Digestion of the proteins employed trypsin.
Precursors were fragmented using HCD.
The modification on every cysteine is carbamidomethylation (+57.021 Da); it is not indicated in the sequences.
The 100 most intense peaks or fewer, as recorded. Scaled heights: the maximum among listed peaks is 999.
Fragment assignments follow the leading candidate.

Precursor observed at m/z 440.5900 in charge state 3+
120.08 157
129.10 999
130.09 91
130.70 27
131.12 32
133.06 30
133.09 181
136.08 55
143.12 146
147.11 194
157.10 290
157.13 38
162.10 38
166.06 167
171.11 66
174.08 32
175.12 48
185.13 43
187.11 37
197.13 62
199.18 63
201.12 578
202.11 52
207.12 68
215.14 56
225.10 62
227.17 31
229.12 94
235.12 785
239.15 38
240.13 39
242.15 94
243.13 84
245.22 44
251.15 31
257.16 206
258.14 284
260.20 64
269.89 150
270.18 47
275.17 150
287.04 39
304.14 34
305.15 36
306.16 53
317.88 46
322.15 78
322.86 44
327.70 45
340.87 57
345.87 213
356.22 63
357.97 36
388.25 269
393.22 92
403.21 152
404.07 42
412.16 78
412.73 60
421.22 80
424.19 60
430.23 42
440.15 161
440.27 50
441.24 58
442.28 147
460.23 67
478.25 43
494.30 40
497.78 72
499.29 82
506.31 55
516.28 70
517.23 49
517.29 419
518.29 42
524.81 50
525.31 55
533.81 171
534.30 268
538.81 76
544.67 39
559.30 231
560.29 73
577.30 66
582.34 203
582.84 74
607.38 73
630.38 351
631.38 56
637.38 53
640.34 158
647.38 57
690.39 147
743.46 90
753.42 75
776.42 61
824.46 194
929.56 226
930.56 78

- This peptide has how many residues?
  Number of residues: 11.

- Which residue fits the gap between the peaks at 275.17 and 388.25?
  The gap is 113.08, which matches leucine or isoleucine (L/I), residue mass 113.08.

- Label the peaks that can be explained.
  y1 +K (147.11), y2 +Q (275.17), y3 +I (388.25), y4 +E (517.29), y5 +L (630.38), y6 +L (743.46), y8 +SV (929.56), y9^2+ +H (533.81), y10^2+ +P (582.34), b1 +(+43.01)-L (157.10), b5 (577.30), b6 +L (690.39), y1-17 (130.09), y2-18 (257.16), y2-17 (258.14), y4-18 (499.29), y9-18^2+ (524.81), b4-18 (460.23), b5-18 (559.30), a1 (129.10), int(SV) (187.11), int(LL-28) (199.18), int(PH-28) (207.12), int(LE-28) (215.14), int(HS) (225.10), int(LL) (227.17), int(PH) (235.12), int(IQ) (242.15), int(LE) (243.13), int(PHS) (322.15), int(LLE) (356.22), int(PHSV) (421.22), int(PHSVL) (534.30), int(PHSVLL) (647.38), y4 isotope (518.29), y9-18^2+ isotope (525.31), y10^2+ isotope (582.84), y5 isotope (631.38), y8 isotope (930.56)

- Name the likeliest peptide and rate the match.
  (+43.01)-LPHSVLLEIQK
Reliability: 99%